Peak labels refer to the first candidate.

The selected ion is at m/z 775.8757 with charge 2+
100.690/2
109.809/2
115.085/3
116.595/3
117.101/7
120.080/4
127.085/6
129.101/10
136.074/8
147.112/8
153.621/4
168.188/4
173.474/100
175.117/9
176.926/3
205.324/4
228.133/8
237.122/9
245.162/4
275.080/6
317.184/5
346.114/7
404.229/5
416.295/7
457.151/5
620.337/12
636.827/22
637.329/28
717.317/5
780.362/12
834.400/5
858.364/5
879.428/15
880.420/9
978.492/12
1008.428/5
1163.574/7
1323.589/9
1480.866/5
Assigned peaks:
147.112 → y1 +K
620.337 → y5
780.362 → y6 +C[Carbamidomethyl]
879.428 → y7 +V
978.492 → y8 +V
1163.574 → y10 +NA
1323.589 → y11 +C[Carbamidomethyl]
228.133 → b2 +VQ
129.101 → y1-18
717.317 → y12-18^2
346.114 → internal C[Carbamidomethyl]NA
120.080 → immonium F
Rank 1: VQC[Carbamidomethyl]NAVVC[Carbamidomethyl]PTQFK - 0.99
Bonds covered: 7 of 12; Protein's organism: Labeo rohita; Measured neutral mass: 1549.737 Da

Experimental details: Species: Labeo rohita. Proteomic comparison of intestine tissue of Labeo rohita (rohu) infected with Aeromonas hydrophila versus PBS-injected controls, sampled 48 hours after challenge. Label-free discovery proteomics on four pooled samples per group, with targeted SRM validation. Conditions of this sample: material: intestine tissue; treatment: vehicle (PBS injection); time: 48 hours post infection. Protein cleavage by trypsin. Measured on Orbitrap Fusion (HCD).